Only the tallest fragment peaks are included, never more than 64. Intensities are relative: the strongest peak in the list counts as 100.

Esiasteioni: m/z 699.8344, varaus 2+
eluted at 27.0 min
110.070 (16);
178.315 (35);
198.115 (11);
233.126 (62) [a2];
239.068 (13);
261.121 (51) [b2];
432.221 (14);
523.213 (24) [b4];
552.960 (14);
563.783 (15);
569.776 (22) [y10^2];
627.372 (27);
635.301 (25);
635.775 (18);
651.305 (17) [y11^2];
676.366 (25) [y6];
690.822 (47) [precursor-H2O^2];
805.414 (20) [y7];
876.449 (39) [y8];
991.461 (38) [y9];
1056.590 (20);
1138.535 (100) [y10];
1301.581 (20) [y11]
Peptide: PYFDAENGTTRK
Conf.: 99%
Not ruled out: none in contention
Mods: none | Monoisotopic mass: 1397.6575 Da | Share of listed intensity explained: 69% | Bond coverage: 6 of 11 | Taxon: Rhodotorula toruloides | Observed mass: 1397.654 Da | Order not shown by the fragments: N7-K12

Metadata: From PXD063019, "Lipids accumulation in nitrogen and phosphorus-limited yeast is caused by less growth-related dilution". Species in the dataset: Yarrowia lipolytica and Rhodotorula toruloides. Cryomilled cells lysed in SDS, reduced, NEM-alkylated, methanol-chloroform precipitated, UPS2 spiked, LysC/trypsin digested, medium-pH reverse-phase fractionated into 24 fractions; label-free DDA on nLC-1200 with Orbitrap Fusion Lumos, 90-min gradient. Experimental condition: strain: IFO0880; material: cells; method: label-free data-dependent acquisition, Orbitrap Fusion Lumos. Enzyme used for proteolysis: trypsin. Peptide fragmentation: HCD.